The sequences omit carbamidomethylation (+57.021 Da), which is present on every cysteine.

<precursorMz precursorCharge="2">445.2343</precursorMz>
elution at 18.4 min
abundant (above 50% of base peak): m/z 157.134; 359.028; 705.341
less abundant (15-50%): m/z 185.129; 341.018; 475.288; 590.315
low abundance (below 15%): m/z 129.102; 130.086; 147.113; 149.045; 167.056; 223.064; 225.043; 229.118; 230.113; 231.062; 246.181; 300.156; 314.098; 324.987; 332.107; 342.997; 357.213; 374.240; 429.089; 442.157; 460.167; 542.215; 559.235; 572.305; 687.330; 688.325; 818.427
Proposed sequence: ALDDTQVK
Probability: 99%
Modifications: none
Calculated monoisotopic mass: 888.4553 Da
Precursor mass error: -1.4 ppm
Matched intensity: 68%
Species: Homo sapiens
Precursor neutral mass: 888.454 Da
Fragment ions:
* 129.102 = y1-H2O
* 130.086 = y1-NH3
* 147.113 = y1
* 157.134 = a2
* 185.129 = b2
* 229.118 = int(LD)
* 230.113 = int(TQ)
* 231.062 = int(DD)
* 246.181 = y2
* 300.156 = b3
* 314.098 = int(DDT-H2O)
* 332.107 = int(DDT)
* 357.213 = y3-NH3
* 374.240 = y3
* 460.167 = int(DDTQ)
* 475.288 = y4
* 572.305 = y5-H2O
* 590.315 = y5
* 687.330 = y6-H2O
* 705.341 = y6
* 818.427 = y7

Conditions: The material is from Homo sapiens. The proteins underwent trypsin digestion. Fragmentation type: HCD.